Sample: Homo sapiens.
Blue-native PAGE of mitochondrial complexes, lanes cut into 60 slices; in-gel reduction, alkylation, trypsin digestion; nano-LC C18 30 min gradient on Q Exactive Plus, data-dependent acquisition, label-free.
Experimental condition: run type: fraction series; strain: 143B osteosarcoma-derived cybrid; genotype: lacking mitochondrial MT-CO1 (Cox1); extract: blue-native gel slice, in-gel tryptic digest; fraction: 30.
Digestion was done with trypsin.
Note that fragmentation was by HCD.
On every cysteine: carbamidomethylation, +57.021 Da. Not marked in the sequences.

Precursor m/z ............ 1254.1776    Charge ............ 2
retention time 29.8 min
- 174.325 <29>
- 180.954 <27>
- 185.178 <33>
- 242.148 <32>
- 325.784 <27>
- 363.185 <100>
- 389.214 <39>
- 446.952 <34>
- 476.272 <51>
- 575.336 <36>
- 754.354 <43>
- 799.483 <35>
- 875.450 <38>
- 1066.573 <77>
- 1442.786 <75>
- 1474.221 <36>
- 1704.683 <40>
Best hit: AGLFLEGQIHPELEGVEIVISEK
Reliability: probable, 90%
Not ruled out: none in contention
Formula: C114H183N27O36 | Calculated monoisotopic mass: 2506.3319 Da | Order not shown by the fragments: A1-L3, L5-H10, P11-I18, S21-K23
Assigned peaks: 363.185 y3; 476.272 y4; 575.336 y5; 242.148 b3; 389.214 b4; 1066.573 b10